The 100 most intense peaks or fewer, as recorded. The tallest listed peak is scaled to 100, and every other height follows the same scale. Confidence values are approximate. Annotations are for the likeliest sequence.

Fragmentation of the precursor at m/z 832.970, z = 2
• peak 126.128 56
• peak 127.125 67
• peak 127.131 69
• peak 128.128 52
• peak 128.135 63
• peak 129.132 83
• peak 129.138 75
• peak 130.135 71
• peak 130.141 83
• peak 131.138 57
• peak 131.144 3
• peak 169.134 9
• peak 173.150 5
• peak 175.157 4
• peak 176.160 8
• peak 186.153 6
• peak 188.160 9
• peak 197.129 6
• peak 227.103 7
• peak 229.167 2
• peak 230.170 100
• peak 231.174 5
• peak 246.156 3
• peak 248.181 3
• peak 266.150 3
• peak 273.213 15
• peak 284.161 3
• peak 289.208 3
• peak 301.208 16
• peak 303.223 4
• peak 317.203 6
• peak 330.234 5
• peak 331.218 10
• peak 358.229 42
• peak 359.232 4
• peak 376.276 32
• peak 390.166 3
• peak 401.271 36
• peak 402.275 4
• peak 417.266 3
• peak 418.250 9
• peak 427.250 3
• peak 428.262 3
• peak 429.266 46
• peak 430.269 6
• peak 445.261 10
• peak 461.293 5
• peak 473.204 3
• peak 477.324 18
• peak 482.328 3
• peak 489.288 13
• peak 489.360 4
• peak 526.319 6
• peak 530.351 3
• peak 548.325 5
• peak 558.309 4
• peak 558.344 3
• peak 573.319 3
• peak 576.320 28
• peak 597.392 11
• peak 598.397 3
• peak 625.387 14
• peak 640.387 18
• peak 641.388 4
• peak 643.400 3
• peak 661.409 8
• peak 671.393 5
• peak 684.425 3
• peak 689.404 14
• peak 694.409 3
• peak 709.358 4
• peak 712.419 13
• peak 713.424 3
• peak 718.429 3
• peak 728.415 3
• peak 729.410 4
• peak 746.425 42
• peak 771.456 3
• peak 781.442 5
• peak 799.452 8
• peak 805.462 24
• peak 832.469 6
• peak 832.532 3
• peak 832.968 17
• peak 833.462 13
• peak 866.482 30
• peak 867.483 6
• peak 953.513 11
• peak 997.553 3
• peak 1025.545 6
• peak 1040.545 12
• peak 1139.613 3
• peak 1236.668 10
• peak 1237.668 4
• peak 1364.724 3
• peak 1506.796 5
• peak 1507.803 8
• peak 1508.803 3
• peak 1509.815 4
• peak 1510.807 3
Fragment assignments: y1 (376.276) | y2 (477.324) | y3 (640.387) | y5 (866.482) | y6 (953.513) | y7 (1040.545) | y8 (1139.613) | y9 (1236.668) | y11 (1364.724) | b1 (301.208) | b2 (358.229) | b3 (429.266) | b4 (526.319) | b5 (625.387) | b6 (712.419) | b7 (799.452) | b9 (1025.545) | b6-H2O (694.409) | b7-H2O (781.442) | a1 (273.213) | a2 (330.234) | a3 (401.271) | a5 (597.392) | a6 (684.425) | a7 (771.456) | a9 (997.553) | parent^2+ (832.968) | internal PV-CO (169.134) | internal PV (197.129) | internal PE (227.103) | internal PVS-H2O (266.150) | internal PVS (284.161) | internal PEY (390.166) | tag ion (230.170) | reporter (126.128) | reporter (127.125) | reporter (127.131) | reporter (128.128) | reporter (128.135) | reporter (129.132) | reporter (129.138) | reporter (130.135) | reporter (130.141) | reporter (131.138) | reporter (131.144) | tag ion iso1 (231.174) | b2 iso1 (359.232) | a3 iso1 (402.275) | b3 iso1 (430.269) | a5 iso1 (598.397) | y3 iso1 (641.388) | b6 iso1 (713.424) | parent^2+ iso1 (833.462) | y5 iso1 (867.483) | y9 iso1 (1237.668)
Sequences that fit:
- [TMT6plex]-AGAPVSSPEYTK[TMT6plex]: 99%
Modifications: a TMT 6/10/11-plex tag on the N-terminus and a TMT 6/10/11-plex tag on K12 | Formula: C69[13C]8H123N15[15N]2O23 | Calculated mass: 1663.9187 Da | Intensity explained: 80% | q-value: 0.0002 | Protein: Ubiquitin-conjugating enzyme E2 K (Ube2k, P61087) | Protein positions: 153-164 | Protein's organism: Mus musculus | Observed mass: 1663.925 Da | Specificity: one end was not made by the enzyme

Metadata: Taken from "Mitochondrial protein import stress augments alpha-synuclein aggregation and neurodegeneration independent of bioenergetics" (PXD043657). Sample from Mus musculus. Conditions of this sample: material: spinal cord, Triton X-100 insoluble fraction; extract: 0.5% Triton X-100 insoluble fraction. Protein digestion was performed with trypsin. Spectrometer: Orbitrap Fusion Lumos.